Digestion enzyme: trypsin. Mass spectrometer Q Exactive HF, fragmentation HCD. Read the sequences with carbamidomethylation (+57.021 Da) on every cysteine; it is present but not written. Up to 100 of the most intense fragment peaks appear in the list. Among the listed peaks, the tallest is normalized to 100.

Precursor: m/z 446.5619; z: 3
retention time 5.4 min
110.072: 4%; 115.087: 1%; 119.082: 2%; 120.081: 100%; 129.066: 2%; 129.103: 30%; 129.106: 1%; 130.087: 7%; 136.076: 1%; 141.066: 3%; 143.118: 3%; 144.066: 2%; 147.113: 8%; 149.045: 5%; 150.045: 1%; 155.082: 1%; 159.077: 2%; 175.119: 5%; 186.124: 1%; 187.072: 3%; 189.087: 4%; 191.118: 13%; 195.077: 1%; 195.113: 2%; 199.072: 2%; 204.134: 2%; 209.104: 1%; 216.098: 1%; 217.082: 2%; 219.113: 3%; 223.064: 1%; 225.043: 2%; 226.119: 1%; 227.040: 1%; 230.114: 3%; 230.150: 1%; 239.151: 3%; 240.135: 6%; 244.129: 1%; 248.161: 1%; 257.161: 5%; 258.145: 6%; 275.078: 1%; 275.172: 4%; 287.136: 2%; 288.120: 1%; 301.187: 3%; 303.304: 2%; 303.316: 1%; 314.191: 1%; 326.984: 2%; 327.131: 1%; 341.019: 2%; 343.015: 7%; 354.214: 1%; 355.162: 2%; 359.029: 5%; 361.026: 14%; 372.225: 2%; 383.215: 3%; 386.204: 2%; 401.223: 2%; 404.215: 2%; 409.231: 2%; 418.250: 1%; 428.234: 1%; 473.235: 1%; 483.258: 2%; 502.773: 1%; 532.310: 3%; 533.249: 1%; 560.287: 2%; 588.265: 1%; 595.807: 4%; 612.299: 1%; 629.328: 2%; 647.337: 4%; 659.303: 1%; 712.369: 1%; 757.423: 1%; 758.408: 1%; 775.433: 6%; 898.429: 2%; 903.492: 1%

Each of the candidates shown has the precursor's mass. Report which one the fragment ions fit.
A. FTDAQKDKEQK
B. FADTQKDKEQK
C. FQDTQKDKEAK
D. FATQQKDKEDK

Choice B (FADTQKDKEQK). Ion matches (b and y): 8 for A, 11 for B, 2 for C and 4 for D.

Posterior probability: 99%
Identified fragments:
120.081,immonium F
129.103,y1-H2O
130.087,y1-NH3
147.113,y1
159.077,internal AD-CO
187.072,internal AD
189.087,internal DT-CO
191.118,a2
199.072,internal DT-H2O
217.082,internal DT
219.113,b2
230.114,internal TQ
244.129,internal KD
257.161,y2-H2O
258.145,y2-NH3
275.172,y2
288.120,internal ADT
372.225,internal KDK
386.204,y3-H2O
404.215,y3
473.235,internal DTQK
502.773,y8^2
532.310,y4
560.287,y9^2
595.807,y10^2
629.328,y5-H2O
647.337,y5
757.423,y6-H2O
758.408,y6-NH3
775.433,y6
903.492,y7